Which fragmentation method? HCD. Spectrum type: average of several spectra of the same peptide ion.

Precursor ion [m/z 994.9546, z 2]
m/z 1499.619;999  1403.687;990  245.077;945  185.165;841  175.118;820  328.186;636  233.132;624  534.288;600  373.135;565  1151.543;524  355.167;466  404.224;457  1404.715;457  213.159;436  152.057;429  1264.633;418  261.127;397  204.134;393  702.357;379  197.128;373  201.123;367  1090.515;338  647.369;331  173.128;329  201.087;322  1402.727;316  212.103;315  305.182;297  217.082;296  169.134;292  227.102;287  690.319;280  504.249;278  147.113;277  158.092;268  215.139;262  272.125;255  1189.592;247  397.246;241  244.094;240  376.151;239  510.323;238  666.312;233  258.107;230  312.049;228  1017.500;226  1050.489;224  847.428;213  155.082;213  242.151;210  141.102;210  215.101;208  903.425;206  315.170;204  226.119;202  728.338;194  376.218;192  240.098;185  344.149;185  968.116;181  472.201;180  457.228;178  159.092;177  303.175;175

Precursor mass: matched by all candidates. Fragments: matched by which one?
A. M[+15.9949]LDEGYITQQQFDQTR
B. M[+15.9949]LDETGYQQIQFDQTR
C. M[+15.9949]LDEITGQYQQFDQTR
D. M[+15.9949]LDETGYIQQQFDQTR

A, sequence M[+15.9949]LDEGYITQQQFDQTR. Matched fragment ions of the b and y series: 8 for A, 5 for B, 5 for C and 6 for D.

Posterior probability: 0.99
Interpreted peaks:
- y(1), 175.118
- y(3), 404.224
- y(5), 666.312
- y(8), 1050.489
- y(9), 1151.543
- y(10), 1264.633
- b(2), 261.127
- b(3), 376.151
- y(1)-17, 158.092
- b(2)-64, 197.128
- a(2), 233.132